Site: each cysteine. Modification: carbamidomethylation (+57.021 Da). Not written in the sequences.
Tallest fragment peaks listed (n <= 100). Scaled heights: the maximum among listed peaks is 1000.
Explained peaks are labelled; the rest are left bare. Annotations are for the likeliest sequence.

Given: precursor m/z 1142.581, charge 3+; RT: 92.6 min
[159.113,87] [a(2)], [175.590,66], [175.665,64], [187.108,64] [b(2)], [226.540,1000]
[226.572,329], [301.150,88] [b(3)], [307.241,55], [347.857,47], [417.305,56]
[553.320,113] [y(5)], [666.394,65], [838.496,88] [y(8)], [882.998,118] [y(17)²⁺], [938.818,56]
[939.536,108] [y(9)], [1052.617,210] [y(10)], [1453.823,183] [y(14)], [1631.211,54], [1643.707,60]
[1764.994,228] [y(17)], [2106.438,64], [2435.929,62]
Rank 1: SVNAGEAQSAEFDGQGLPTISNTVLTTAILHAGR
Conf.: highly likely
Could also be: none
Modified residues: none
Elemental formula: C146H237N43O52
Theoretical neutral mass: 3424.7223 Da
Cleavages seen: 8 of 33

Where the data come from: The sample derives from Fomitopsis pinicola. The digesting enzyme was trypsin. Tandem mass spectra were obtained on Orbitrap Exploris 480.